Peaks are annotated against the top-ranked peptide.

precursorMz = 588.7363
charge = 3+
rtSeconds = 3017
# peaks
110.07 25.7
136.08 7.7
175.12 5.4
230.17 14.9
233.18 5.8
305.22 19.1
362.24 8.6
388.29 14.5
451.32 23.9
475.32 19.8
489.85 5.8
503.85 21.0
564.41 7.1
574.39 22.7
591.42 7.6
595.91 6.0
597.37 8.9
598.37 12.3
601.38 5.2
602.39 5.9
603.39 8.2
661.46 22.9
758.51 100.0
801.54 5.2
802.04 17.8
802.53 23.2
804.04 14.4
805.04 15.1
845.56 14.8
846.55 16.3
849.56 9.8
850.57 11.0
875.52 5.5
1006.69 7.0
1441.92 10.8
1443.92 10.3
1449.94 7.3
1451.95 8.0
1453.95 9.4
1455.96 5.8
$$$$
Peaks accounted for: 451.32 is y_1, 564.41 is y_2, 661.46 is y_3, 758.51 is y_4, 595.91 is y_5++, 362.24 is b_1, 475.32 is b_2, 574.39 is b_3, 1006.69 is b_4, 503.85 is b_4++, 305.22 is whole tag
Match: [TMTpro]-GLVK[TMTpro]PPLK[TMTpro] (near certain, 99%)
Formula: C65[13C]21H149N13[15N]6O18
Explained intensity: 45%
Backbone bonds with an ion: 7 of 7
From protein: WD repeat and FYVE domain-containing protein 3 (WDFY3, Q8IZQ1)
Protein positions: 2481-2488
Species: Homo sapiens
Precursor neutral mass: 1763.187 Da
Stretches of unproven order: none

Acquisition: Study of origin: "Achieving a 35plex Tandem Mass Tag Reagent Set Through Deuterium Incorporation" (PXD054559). The sample is from Homo sapiens. The study extends TMTpro isobaric tagging to a 35-plex set by adding deuterium-containing reporter variants, normalising non-deuterated and deuterated channels as separate sub-plexes joined by a bridge channel. The approach was applied to compare protein expression between human cell lines and to a cysteine chemoproteomics experiment for compounds binding Pin1 cysteine-113. The digest was prepared with trypsin. Precursor fragmentation: HCD.